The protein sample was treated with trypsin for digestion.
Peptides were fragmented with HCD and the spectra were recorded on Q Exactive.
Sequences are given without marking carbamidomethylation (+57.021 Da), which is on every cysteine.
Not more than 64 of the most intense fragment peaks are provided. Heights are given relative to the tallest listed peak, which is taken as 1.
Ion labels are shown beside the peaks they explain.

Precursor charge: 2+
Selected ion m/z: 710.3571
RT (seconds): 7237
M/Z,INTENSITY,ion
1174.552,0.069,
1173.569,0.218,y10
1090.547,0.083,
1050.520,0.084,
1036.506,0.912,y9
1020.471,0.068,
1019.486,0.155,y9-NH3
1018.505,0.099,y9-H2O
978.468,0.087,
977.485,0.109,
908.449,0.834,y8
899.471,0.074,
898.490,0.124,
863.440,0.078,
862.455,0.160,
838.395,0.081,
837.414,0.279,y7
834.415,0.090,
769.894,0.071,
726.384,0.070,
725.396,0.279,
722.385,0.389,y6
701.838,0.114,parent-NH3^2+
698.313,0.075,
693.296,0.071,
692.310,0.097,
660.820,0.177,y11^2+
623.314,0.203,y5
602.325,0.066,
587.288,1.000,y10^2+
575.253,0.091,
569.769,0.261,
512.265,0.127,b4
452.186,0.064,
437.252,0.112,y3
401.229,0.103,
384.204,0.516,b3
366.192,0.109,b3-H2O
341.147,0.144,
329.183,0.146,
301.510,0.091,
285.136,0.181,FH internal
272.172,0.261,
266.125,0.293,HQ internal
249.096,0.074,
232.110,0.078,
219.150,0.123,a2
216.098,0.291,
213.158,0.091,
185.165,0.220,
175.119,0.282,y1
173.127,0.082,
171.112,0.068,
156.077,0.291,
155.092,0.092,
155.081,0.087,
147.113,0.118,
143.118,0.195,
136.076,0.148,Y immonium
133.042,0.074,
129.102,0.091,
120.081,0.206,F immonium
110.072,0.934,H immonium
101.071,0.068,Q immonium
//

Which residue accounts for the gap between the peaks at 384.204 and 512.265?
That is a gap of 128.061, so it matches glutamine (Q) (residue mass 128.059).

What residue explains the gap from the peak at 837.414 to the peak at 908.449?
The gap amounts to 71.035; the matching residue is alanine (A) at residue mass 71.037.

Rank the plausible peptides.
VFHQADVGEYVR
Conf.: confident

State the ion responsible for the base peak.
The ion observed at m/z 587.288 is y10^2+. It represents the last 10 residues (HQADVGEYVR), charge 2+.

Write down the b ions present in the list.
b3 and b4.

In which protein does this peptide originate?
60S ribosome subunit biogenesis protein NIP7 homolog (NIP7, A0A8V0Y567, Gallus gallus), residues 169 to 180.

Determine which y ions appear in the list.
y1, y3, y5, y6, y7, y8, y9, y10 and y11.